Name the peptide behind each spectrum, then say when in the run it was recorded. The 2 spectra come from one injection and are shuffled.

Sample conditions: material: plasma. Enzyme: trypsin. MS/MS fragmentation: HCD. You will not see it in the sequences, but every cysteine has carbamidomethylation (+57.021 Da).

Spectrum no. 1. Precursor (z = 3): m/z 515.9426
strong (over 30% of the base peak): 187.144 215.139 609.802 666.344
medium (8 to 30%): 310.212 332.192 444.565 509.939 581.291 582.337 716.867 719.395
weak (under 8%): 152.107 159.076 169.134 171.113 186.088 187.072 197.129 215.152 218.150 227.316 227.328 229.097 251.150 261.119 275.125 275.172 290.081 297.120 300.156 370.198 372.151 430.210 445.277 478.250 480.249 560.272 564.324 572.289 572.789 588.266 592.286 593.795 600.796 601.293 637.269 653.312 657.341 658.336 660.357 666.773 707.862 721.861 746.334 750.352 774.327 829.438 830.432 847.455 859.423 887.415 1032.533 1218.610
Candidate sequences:
1. LTIGEGQQHHLGGAK (firm)
Labelled peaks: 218.150 = y2, 275.172 = y3, 332.192 = y4, 445.277 = y5, 582.337 = y6, 719.395 = y7, 847.455 = y8, 1032.533 = y10, 581.291 = y11(2+), 609.802 = y12(2+), 666.344 = y13(2+), 444.565 = y13(3+), 716.867 = y14(2+), 478.250 = y14(3+), 215.139 = b2, 830.432 = y8-17, 572.289 = y11-18(2+), 600.796 = y12-18(2+), 601.293 = y12-17(2+), 657.341 = y13-18(2+), 707.862 = y14-18(2+), 197.129 = b2-18, 310.212 = b3-18, 187.144 = a2, 509.939 = precursor-18(3+), 159.076 = internal GE-28, 171.113 = internal IG, 186.088 = internal GQ, 187.072 = internal GE, 251.150 = internal HL, 275.125 = internal HH, 300.156 = internal IGE, 372.151 = internal GEGQ, 572.789 = y11-18(2+) iso1
RT: 18.7 min

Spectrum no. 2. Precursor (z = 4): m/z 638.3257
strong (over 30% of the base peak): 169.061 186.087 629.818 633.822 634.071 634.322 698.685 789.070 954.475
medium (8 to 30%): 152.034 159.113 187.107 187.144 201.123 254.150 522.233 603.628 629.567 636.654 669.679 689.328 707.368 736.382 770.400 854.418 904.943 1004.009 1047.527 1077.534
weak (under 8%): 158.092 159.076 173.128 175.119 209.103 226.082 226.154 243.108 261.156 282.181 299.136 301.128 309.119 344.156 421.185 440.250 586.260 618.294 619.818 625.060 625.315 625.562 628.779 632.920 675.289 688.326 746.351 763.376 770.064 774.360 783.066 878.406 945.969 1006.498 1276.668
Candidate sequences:
1. GQGTLSVVTMYHAKAKDQLTCNK (firm)
Labelled peaks: 261.156 = y2, 421.185 = y3, 522.233 = y4, 763.376 = y6, 878.406 = y7, 1006.498 = y8, 1077.534 = y9, 1276.668 = y11, 707.368 = y12(2+), 854.418 = y14(2+), 904.943 = y15(2+), 603.628 = y15(3+), 954.475 = y16(2+), 636.654 = y16(3+), 1004.009 = y17(2+), 669.679 = y17(3+), 1047.527 = y18(2+), 698.685 = y18(3+), 736.382 = y19(3+), 770.064 = y20(3+), 789.070 = y21(3+), 186.087 = b2, 243.108 = b3, 344.156 = b4, 618.294 = y5-17, 746.351 = y6-17, 945.969 = y16-17(2+), 169.061 = b2-17, 226.082 = b3-17, 158.092 = a2, 633.822 = precursor-18(4+), 634.071 = precursor-17(4+), 159.076 = internal GT, 159.113 = internal SV-28, 173.128 = internal LS-28, 187.107 = internal SV, 201.123 = internal LS, 209.103 = internal HA, 301.128 = internal YH, 634.322 = precursor-17(4+) iso1, 770.400 = y20(3+) iso1
RT: 25.8 min